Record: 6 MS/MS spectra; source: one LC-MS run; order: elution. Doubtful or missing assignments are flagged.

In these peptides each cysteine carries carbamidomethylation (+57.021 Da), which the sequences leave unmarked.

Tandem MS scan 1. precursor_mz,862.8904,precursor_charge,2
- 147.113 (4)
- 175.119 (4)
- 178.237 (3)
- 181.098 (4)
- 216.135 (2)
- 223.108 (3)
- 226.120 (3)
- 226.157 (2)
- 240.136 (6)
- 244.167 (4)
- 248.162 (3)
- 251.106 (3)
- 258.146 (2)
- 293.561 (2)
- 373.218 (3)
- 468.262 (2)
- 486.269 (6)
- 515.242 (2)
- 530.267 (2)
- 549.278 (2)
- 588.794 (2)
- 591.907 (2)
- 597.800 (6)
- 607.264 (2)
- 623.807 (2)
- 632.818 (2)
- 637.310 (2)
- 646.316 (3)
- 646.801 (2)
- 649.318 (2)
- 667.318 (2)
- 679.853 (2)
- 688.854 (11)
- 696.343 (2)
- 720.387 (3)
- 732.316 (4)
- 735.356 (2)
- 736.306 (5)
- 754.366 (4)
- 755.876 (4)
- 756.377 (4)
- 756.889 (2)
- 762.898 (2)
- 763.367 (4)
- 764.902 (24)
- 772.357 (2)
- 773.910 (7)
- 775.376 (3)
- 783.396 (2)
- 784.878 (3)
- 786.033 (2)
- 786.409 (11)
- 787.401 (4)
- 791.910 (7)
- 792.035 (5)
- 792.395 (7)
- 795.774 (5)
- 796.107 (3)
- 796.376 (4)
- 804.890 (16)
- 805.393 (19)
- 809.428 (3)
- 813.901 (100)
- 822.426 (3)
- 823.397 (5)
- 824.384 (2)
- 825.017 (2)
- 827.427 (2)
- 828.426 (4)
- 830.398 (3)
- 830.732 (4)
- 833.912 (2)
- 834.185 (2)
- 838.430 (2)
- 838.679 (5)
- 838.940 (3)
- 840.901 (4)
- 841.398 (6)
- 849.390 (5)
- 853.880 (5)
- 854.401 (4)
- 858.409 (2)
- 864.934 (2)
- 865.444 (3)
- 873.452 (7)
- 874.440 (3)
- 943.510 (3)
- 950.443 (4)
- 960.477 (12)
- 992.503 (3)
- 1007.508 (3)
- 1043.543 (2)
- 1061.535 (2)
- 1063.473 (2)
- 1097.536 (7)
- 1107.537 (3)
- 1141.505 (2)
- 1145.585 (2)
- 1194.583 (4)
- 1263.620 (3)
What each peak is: 175.119 (y1 +R) | 373.218 (y3 +PT) | 786.409 (y7) | 873.452 (y8 +S) | 960.477 (y9 +S) | 1097.536 (y10 +H) | 549.278 (y10^2+) | 1194.583 (y11 +P) | 597.800 (y11^2+) | 251.106 (b2 +SY) | 588.794 (y11-H2O^2+) | 1263.620 (y12-H3PO4) | 688.854 (y13-H3PO4^2+) | 530.267 (b5-H3PO4) | 667.318 (b6-H3PO4) | 754.366 (b7-H3PO4) | 841.398 (b8-H3PO4) | 223.108 (a2) | 813.901 (precursor-H3PO4^2+) | 853.880 (precursor-H2O^2+)
Peptide matches:
1) SYIS(+79.97)PHSSPSQTPTR 0.98
Measured neutral mass: 1723.766 Da | Stretches of unproven order: S1-Y2, I3-S4, P9-T12, P13-T14

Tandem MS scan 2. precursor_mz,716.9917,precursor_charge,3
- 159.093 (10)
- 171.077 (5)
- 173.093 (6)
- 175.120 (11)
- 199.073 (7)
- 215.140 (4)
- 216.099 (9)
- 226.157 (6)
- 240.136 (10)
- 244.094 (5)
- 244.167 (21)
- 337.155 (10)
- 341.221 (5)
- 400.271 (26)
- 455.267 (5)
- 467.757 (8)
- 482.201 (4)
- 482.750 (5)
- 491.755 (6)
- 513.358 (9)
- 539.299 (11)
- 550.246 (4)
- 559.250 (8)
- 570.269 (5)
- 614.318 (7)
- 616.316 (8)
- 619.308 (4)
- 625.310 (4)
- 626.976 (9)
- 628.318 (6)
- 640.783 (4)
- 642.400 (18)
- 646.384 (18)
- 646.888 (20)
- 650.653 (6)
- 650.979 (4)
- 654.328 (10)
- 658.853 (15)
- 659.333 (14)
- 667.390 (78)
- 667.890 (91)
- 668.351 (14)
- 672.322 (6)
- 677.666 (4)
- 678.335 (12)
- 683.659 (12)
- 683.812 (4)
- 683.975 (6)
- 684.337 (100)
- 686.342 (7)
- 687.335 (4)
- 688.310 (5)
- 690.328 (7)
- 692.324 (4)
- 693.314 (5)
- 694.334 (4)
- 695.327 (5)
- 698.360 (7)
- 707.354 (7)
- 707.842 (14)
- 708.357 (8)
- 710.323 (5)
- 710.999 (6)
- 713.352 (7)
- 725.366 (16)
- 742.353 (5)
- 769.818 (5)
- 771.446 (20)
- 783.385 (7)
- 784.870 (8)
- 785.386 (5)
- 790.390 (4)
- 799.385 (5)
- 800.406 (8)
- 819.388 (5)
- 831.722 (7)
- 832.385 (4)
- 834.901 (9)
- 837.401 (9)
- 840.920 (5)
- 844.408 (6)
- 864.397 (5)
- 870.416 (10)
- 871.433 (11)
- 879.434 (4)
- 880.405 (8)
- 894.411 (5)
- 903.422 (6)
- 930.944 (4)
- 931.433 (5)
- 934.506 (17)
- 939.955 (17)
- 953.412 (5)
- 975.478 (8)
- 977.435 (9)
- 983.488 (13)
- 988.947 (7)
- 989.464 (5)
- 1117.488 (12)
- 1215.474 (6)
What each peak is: 175.120 (y1 +R) | 400.271 (y3 +PK) | 513.358 (y4 +I) | 642.400 (y5 +E) | 771.446 (y6 +E) | 934.506 (y7 +Y) | 467.757 (y7^2+) | 790.390 (y13^2+) | 840.920 (y14^2+ +T) | 988.947 (y16^2+ +S(+79.97)E) | 173.093 (b2 +TA) | 1215.474 (b11) | 939.955 (y16-H3PO4^2+) | 975.478 (y17-H3PO4^2+) | 628.318 (b6-H3PO4) | 1117.488 (b11-H3PO4) | 559.250 (b11-H3PO4^2+) | 640.783 (b12-H3PO4^2+) | 769.818 (b14-H3PO4^2+) | 684.337 (precursor-H3PO4^3+) | 710.999 (precursor-H2O^3+)
Peptide matches:
1) TAS(+79.97)ETRSEGSEYEEIPKR 0.85
2) TASET(+79.97)RSEGSEYEEIPKR 0.05
The peaks do not settle the modification site.
Measured neutral mass: 2147.953 Da | Stretches of unproven order: T1-A2, S3-E4, R6-E11, P16-K17

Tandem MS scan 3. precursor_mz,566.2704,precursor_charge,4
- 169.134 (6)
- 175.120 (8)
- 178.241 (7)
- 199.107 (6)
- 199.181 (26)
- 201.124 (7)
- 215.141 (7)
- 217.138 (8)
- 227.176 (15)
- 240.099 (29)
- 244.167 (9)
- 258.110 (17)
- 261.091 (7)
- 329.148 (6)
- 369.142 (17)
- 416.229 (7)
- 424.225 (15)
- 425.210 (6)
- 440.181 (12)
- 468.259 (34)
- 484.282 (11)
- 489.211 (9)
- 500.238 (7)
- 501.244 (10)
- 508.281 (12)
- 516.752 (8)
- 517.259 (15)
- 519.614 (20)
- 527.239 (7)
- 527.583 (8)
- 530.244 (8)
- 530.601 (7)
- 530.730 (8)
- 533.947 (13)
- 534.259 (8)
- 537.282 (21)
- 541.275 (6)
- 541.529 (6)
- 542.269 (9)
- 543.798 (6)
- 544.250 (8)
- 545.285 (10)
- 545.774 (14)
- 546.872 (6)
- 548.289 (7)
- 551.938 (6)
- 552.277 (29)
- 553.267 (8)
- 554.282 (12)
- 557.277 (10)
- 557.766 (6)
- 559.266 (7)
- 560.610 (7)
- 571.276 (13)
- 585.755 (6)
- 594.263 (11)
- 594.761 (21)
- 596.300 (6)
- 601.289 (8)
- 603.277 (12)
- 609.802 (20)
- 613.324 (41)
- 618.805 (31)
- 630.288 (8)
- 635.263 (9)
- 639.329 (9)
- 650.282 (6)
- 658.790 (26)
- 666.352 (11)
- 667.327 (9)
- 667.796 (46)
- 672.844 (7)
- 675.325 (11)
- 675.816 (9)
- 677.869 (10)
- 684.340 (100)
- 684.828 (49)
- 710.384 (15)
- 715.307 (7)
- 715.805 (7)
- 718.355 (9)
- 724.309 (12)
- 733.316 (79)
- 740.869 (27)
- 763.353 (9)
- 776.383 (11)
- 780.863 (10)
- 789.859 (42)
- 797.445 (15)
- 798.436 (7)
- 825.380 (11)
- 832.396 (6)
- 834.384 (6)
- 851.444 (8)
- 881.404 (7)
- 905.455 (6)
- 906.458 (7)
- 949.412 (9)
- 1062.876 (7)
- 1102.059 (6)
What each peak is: 468.259 (y4) | 635.263 (y5 +S(+79.97)) | 763.353 (y6 +K) | 834.384 (y7 +A) | 949.412 (y8 +D) | 603.277 (y10^2+ +QQ) | 667.796 (y11^2+ +E) | 733.316 (y12^2+ +M) | 489.211 (y12^3+) | 789.859 (y13^2+ +L) | 825.380 (y14^2+ +A) | 227.176 (b2 +LL) | 484.282 (b4 +EQ) | 613.324 (b5 +E) | 797.445 (b7 +AL) | 537.282 (y5-H3PO4) | 851.444 (y8-H3PO4) | 530.244 (y9-H2O^2+) | 530.730 (y9-NH3^2+) | 554.282 (y10-H3PO4^2+) | 594.263 (y10-H2O^2+) | 594.761 (y10-NH3^2+) | 618.805 (y11-H3PO4^2+) | 658.790 (y11-H2O^2+) | 684.340 (y12-H3PO4^2+) | 724.309 (y12-H2O^2+) | 740.869 (y13-H3PO4^2+) | 780.863 (y13-H2O^2+) | 776.383 (y14-H3PO4^2+) | 596.300 (b5-NH3) | 666.352 (b6-H2O) | 667.327 (b6-NH3) | 199.181 (a2) | 240.099 (EQ-H2O internal) | 258.110 (EQ internal) | 261.091 (ME internal) | 329.148 (QEA internal) | 500.238 (LEQE internal)
Peptide matches:
1) LLEQEALMEQQDAKS(+79.97)PSHK 0.98
Measured neutral mass: 2261.052 Da | Stretches of unproven order: E3-Q4, P16-K19

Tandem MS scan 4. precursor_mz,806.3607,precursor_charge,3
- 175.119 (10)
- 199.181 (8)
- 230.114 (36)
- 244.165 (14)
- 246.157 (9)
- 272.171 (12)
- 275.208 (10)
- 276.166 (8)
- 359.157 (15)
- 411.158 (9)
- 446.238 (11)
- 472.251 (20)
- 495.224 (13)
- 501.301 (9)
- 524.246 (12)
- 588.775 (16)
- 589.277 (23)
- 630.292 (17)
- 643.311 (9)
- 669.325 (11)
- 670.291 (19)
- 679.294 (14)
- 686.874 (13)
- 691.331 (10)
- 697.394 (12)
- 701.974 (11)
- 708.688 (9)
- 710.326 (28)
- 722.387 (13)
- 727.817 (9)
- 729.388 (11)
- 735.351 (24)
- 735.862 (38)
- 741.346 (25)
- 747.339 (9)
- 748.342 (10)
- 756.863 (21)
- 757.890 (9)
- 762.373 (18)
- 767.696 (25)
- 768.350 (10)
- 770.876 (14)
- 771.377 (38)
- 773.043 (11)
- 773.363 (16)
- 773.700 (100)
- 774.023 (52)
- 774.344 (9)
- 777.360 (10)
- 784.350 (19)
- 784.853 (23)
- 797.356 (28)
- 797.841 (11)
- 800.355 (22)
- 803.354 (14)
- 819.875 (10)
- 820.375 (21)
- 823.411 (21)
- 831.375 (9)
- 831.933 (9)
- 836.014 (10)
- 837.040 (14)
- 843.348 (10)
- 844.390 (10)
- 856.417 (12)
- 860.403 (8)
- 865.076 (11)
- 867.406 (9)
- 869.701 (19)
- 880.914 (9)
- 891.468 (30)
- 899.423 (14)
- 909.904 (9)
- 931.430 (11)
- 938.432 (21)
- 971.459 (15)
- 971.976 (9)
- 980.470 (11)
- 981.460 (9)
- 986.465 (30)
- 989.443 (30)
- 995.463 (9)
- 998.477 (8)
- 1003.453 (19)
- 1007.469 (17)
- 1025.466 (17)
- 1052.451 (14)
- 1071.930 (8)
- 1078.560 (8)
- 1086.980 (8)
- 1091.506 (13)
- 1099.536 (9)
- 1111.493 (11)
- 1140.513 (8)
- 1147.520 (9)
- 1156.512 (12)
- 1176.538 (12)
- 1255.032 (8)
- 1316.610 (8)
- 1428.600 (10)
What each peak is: 275.208 (y2 +KK) | 501.301 (y4 +PE) | 989.443 (y8) | 495.224 (y8^2+) | 1147.520 (y10 +SA) | 797.841 (y14^2+) | 1140.513 (y20^2+) | 411.158 (b4) | 524.246 (b5 +L) | 710.326 (b6 +W) | 823.411 (b7 +I) | 938.432 (b8 +D) | 1025.466 (b9 +S) | 1156.512 (b10 +M) | 679.294 (b12^2+ +NS) | 1428.600 (b13 +A) | 1071.930 (b19^2+) | 891.468 (y8-H3PO4) | 446.238 (y8-H3PO4^2+) | 691.331 (y13-H3PO4^2+) | 1052.451 (y18-H2O^2+) | 1091.506 (y20-H3PO4^2+) | 1007.469 (b9-H2O) | 670.291 (b12-H2O^2+) | 909.904 (b17-H3PO4^2+) | 1086.980 (b20-H3PO4^2+) | 773.700 (precursor-H3PO4^3+) | 800.355 (precursor-H2O^3+)
Peptide matches:
1) HGTDLWIDSMNSAPSHS(+79.97)PEKK 0.80
2) HGTDLWIDSMNSAPS(+79.97)HSPEKK 0.20
The peaks do not settle the modification site.
Measured neutral mass: 2416.060 Da

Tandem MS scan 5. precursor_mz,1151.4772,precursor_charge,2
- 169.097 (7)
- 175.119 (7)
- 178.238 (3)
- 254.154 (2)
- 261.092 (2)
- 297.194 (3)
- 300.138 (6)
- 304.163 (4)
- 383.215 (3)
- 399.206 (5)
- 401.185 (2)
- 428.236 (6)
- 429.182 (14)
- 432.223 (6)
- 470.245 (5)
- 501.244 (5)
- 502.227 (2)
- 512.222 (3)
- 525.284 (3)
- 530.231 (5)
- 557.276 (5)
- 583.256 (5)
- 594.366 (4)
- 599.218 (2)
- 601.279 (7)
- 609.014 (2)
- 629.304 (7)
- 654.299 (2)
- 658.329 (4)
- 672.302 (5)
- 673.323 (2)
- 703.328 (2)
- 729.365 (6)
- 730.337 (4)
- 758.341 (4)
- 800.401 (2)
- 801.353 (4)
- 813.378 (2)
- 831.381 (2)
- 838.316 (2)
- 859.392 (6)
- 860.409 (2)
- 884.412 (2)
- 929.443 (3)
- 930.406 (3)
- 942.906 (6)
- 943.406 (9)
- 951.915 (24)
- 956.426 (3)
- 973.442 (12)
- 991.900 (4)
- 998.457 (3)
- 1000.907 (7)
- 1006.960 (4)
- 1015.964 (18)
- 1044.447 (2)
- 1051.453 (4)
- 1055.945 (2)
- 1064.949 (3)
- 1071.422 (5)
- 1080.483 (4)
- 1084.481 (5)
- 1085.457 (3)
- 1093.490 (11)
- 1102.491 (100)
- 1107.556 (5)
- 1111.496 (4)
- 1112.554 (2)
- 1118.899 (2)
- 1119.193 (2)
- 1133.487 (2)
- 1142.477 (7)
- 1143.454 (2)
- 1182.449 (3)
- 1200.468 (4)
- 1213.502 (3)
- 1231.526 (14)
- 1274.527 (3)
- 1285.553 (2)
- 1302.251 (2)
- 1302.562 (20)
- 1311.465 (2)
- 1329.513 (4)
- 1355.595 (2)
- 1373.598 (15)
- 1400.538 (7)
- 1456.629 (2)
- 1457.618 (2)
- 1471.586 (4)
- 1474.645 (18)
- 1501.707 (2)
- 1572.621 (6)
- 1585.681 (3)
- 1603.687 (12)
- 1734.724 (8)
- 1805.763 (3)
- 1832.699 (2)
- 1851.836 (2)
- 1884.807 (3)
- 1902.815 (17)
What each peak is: 175.119 (y1 +R) | 304.163 (y2 +E) | 432.223 (y3 +Q) | 599.218 (y4 +S(+79.97)) | 1071.422 (y8) | 1200.468 (y9 +E) | 1329.513 (y10 +E) | 1400.538 (y11 +A) | 1471.586 (y12 +A) | 1572.621 (y13 +T) | 1832.699 (y15 +ME) | 1000.907 (y17^2+ +PA) | 1064.949 (y18^2+ +K) | 399.206 (b3 +(+42.01)-MKP) | 470.245 (b4 +A) | 601.279 (b5 +M) | 730.337 (b6 +E) | 831.381 (b7 +T) | 973.442 (b9 +AA) | 1102.491 (b10 +E) | 1231.526 (b11 +E) | 501.244 (y4-H3PO4) | 629.304 (y5-H3PO4) | 758.341 (y6-H3PO4) | 838.316 (y6-H2O) | 859.392 (y7-H3PO4) | 1182.449 (y9-H2O) | 1311.465 (y10-H2O) | 1302.562 (y11-H3PO4) | 1373.598 (y12-H3PO4) | 1474.645 (y13-H3PO4) | 1603.687 (y14-H3PO4) | 1734.724 (y15-H3PO4) | 1805.763 (y16-H3PO4) | 1902.815 (y17-H3PO4) | 951.915 (y17-H3PO4^2+) | 991.900 (y17-H2O^2+) | 1015.964 (y18-H3PO4^2+) | 1055.945 (y18-H2O^2+) | 813.378 (b7-H2O) | 884.412 (b8-H2O) | 956.426 (b9-NH3) | 1084.481 (b10-H2O) | 1085.457 (b10-NH3) | 1213.502 (b11-H2O) | 1142.477 (precursor-H2O^2+) | 169.097 (PA internal) | 261.092 (ME internal) | 297.194 (KPA internal) | 300.138 (PAM internal) | 428.236 (KPAM internal) | 429.182 (PAME internal) | 530.231 (PAMET internal)
Peptide matches:
1) (+42.01)-MKPAMETAAEENTEQS(+79.97)QER 0.99
Measured neutral mass: 2300.940 Da | Stretches of unproven order: N12-Q15

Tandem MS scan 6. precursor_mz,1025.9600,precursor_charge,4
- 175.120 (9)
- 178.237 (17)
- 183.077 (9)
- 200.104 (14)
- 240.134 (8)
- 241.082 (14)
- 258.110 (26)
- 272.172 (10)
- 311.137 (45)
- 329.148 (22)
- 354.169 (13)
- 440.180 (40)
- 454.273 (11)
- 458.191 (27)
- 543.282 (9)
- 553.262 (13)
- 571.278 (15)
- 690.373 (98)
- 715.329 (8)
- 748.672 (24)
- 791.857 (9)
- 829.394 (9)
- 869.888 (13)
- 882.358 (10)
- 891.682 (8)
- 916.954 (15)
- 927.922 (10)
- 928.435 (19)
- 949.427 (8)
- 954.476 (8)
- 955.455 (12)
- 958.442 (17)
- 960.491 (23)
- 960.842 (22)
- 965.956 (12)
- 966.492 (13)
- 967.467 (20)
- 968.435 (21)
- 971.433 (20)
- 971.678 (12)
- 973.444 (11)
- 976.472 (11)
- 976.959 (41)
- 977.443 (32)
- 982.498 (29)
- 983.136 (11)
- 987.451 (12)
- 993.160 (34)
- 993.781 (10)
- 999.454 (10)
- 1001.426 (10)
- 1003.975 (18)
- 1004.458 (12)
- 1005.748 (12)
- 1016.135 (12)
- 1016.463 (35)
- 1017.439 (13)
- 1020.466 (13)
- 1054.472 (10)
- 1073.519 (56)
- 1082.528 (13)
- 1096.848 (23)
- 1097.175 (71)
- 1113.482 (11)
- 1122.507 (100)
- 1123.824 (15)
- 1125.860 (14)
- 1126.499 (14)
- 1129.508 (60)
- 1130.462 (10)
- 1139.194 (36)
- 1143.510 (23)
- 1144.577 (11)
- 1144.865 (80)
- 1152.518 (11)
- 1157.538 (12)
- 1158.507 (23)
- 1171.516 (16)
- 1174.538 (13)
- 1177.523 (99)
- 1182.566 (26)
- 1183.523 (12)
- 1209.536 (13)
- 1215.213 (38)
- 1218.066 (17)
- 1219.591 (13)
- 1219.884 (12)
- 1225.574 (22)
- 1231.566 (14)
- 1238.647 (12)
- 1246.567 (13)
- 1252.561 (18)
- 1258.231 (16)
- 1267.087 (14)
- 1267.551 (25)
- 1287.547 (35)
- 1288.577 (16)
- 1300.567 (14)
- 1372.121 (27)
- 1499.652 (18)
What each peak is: 175.120 (y1 +R) | 272.172 (y2 +P) | 690.373 (y6) | 829.394 (y14^2+) | 553.262 (y14^3+) | 1016.463 (y18^2+) | 1122.507 (y20^2+ +PD) | 748.672 (y20^3+) | 1129.508 (y30^3+) | 1158.507 (y31^3+ +S) | 1177.523 (y32^3+ +G) | 1215.213 (y33^3+ +L) | 1258.231 (y34^3+ +E) | 329.148 (b3 +EAQ) | 458.191 (b4 +E) | 571.278 (b5 +L) | 715.329 (b7 +GS) | 928.435 (y16-H2O^2+) | 916.954 (y17-H3PO4^2+) | 967.467 (y18-H3PO4^2+) | 1073.519 (y20-H3PO4^2+) | 1171.516 (y21-NH3^2+) | 1174.538 (y22-H3PO4^2+) | 1218.066 (y23-H3PO4^2+) | 183.077 (b2-H2O) | 311.137 (b3-H2O) | 440.180 (b4-H2O) | 543.282 (a5) | 200.104 (AQ internal) | 258.110 (QE internal)
Peptide matches:
1) EAQELGSPEDRLQDSSDPDTGSEEEVSSRLS(+79.97)PPHSPR 0.65
2) EAQELGSPEDRLQDSSDPDTGSEEEVS(+79.97)SRLSPPHSPR 0.10
3) EAQELGSPEDRLQDSSDPDTGSEEEVSS(+79.97)RLSPPHSPR 0.10
The peaks do not settle the modification site.
Measured neutral mass: 4099.811 Da

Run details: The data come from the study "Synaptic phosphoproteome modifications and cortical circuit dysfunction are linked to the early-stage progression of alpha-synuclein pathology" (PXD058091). The biological source of the sample is Mus musculus. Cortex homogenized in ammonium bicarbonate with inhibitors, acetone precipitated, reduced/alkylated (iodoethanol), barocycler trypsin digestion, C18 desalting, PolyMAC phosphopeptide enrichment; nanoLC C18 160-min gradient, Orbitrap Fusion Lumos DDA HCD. Sample conditions: strain: C57; material: sensorimotor cortex homogenate; treatment: alpha-synuclein preformed fibrils; time: 3 months post-injection; extract: phosphopeptide enrichment (PolyMAC). Proteins were subjected to digestion with trypsin. MS/MS on Orbitrap Fusion Lumos, fragmentation by HCD.